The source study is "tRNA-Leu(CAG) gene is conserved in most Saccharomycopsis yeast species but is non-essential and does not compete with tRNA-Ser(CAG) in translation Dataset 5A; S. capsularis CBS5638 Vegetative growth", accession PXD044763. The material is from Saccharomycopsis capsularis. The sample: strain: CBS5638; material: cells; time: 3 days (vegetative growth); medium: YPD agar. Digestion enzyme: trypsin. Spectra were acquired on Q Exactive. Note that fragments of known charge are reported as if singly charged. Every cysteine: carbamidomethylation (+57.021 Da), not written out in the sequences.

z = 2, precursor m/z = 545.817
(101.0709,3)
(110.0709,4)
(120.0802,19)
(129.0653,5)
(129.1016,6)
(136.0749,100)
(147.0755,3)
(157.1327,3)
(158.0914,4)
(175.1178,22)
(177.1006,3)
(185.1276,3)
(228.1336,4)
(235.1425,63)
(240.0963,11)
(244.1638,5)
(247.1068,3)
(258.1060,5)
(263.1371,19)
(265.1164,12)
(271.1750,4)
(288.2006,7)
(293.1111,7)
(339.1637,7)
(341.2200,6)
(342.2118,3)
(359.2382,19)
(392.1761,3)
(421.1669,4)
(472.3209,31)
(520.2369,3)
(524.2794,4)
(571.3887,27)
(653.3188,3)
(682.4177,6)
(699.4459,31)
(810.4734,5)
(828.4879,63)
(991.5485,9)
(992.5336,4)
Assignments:
175.1178 → y1
288.2006 → y2
359.2382 → y3
472.3209 → y4
571.3887 → y5
699.4459 → y6
828.4879 → y7
991.5485 → y8
263.1371 → b2
392.1761 → b3
520.2369 → b4
158.0914 → y1-NH3
271.1750 → y2-NH3
342.2118 → y3-NH3
682.4177 → y6-NH3
810.4734 → y7-H2O
235.1425 → a2
157.1327 → int IA-CO
185.1276 → int IA
228.1336 → int QV
240.0963 → int EQ-H2O
258.1060 → int EQ
265.1164 → int YE-CO
293.1111 → int YE
421.1669 → int YEQ
101.0709 → imm Q
136.0749 → imm Y
Putative peptide: VYEQVIALR
Estimated probability: 0.99
Formula: C50H83N13O14 | Monoisotopic mass: 1089.6182 Da | Explained intensity: 87% | Backbone bonds with an ion: 8 of 8 | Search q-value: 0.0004 | From protein: GMP synthase [glutamine-hydrolyzing] (DASC09_029500, A0AAV5QM50) | Protein positions: 466-474